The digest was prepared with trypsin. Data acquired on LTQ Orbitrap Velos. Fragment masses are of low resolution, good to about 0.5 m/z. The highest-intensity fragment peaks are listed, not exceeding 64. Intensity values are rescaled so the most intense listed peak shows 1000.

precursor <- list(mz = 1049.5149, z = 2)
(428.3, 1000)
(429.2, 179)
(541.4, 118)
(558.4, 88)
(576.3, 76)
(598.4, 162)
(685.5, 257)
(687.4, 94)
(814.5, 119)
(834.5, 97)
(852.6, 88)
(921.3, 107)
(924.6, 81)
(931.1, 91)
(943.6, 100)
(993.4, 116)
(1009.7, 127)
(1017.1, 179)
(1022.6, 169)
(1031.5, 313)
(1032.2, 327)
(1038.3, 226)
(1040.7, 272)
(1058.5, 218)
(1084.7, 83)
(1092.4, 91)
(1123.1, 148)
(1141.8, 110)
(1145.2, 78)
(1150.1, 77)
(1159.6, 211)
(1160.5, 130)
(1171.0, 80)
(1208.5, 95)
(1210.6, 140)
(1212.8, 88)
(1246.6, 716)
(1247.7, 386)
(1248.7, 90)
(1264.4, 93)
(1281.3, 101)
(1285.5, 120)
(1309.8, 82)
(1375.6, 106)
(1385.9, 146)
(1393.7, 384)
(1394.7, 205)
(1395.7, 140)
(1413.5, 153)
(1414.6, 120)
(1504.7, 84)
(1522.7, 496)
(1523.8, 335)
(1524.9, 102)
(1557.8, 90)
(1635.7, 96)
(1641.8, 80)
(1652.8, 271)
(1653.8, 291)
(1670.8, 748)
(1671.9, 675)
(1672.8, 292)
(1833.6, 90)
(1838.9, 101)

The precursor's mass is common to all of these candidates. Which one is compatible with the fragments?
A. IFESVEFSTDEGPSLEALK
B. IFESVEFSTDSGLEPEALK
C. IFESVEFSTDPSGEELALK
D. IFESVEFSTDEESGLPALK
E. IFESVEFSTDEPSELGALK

D

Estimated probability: 99%
Peaks accounted for: 428.3 is y4 | 541.4 is y5 | 598.4 is y6 | 685.5 is y7 | 814.5 is y8 | 943.6 is y9 | 1058.5 is y10 | 1159.6 is y11 | 1246.6 is y12 | 1393.7 is y13 | 1522.7 is y14 | 576.3 is b5 | 1413.5 is b12 | 1557.8 is b14 | 1670.8 is b15 | 1838.9 is b17 | 1504.7 is y14-H2O | 558.4 is b5-H2O | 687.4 is b6-H2O | 834.5 is b7-H2O | 921.3 is b8-H2O | 1040.7 is prec-H2O++ | 429.2 is y4 isotope | 1160.5 is y11 isotope | 1247.7 is y12 isotope | 1394.7 is y13 isotope | 1414.6 is b12 isotope | 1523.8 is y14 isotope | 1671.9 is b15 isotope